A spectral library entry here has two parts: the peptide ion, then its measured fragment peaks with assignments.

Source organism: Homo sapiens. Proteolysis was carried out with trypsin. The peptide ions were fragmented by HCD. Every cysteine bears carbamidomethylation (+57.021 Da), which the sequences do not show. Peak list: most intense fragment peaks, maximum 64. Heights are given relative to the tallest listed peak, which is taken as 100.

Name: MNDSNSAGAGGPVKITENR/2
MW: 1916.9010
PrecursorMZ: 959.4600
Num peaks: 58
158.970 2
166.161 2
171.348 2
171.873 2
175.119 7 y1
188.352 2
202.082 2 internal SN
211.666 3
218.331 2
246.090 6 b2
282.702 3
289.161 47 y2
317.106 3 internal NDS
346.984 3
355.763 3
357.740 3
361.115 5 b3
418.203 13 y3
509.989 17
519.252 62 y4
599.831 5 y12++
600.323 3
614.186 4
631.216 4 b6-H2O
632.333 43 y5
635.349 5 y13++
649.221 5 b6
678.864 15 y14++
703.238 5 b7-NH3
723.973 4
724.969 4
735.887 20 y15++
760.299 4
760.430 40 y6
770.898 12
779.401 76 y16++
831.299 5 b9-NH3
836.913 17 y17++
885.428 4 y18-NH3++
893.934 4 y18++
894.427 13
941.456 6
941.935 13
950.453 39 parent-H2O++
950.946 100 parent-NH3++
956.552 28 y8
1013.572 21 y9
1070.593 77 y10
1141.629 19 y11
1198.654 83 y12
1269.687 33 y13
1286.572 5 b14
1356.711 19 y14
1382.684 6
1399.687 22
1400.673 12
1470.766 6 y15
1629.759 24 b17
Reliability: 99%

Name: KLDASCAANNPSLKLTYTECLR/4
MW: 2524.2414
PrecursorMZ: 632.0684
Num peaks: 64
101.071 6
102.055 6 imm E
104.053 4
110.072 10
116.017 5
120.081 14
129.065 5
129.102 100
130.086 5
133.043 7 imm C(cam)
136.076 37 imm Y
147.113 8
155.082 5
157.133 5
167.081 5
173.128 23
175.119 26 y1
185.092 7
185.128 4
201.123 13
229.118 5
242.186 8 b2
247.144 4
252.170 23
270.180 5
288.203 6 y2
299.138 6
341.182 5
359.240 6
405.250 5
415.235 7
429.247 4
433.245 6
448.234 8 y3
457.253 5
458.307 8
487.162 6
559.306 11
577.275 10 y4
584.305 7
587.352 5
622.833 8
623.337 11
646.333 16
647.327 6
675.308 7 b6
678.323 17 y5
701.393 18
740.890 7 y12++
741.402 7
746.348 10 b7
793.470 7
816.437 4
817.383 7 b8
830.436 29
841.386 14 y6
913.493 7
931.434 5 b9
942.433 20 y7
993.499 36
1020.592 4
1055.520 18 y8
1064.632 7
1183.615 6 y9
Reliability: 99%

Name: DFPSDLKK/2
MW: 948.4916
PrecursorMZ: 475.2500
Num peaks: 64
110.071 5
120.073 1
120.081 22 imm F
129.103 26 y1-H2O
130.065 4
130.086 6 y1-NH3
136.076 26
143.118 2
147.113 10 y1
157.133 2
169.134 1
171.113 1
172.075 2
173.128 1
175.087 11
175.119 5
185.092 2 internal PS
190.086 4
197.129 1
201.123 2
217.098 7
218.083 2
223.155 1
233.093 1
235.108 100 a2
235.143 9
242.186 2 internal LK
250.119 5
257.200 1 y2-H2O
263.102 7 b2
275.208 6 y2
278.113 2
282.109 4 internal PSD-H2O
300.120 20 internal PSD
335.202 1 y6-H2O++
344.206 35 y6++
373.221 7
385.209 12
386.206 1
388.291 10 y3
413.204 14 internal PSDL
417.740 1 y7++
418.210 4
431.934 1
456.257 6
484.015 1
503.320 5 y4
529.742 1
541.297 10 internal PSDLK
549.275 2
559.311 4
569.341 6
572.335 2 y5-H2O
590.351 18 y5
631.315 2
633.337 4
640.801 1
669.392 4 y6-H2O
681.364 2
687.404 82 y6
706.402 6
818.054 1
820.447 2
835.421 2
Reliability: 90%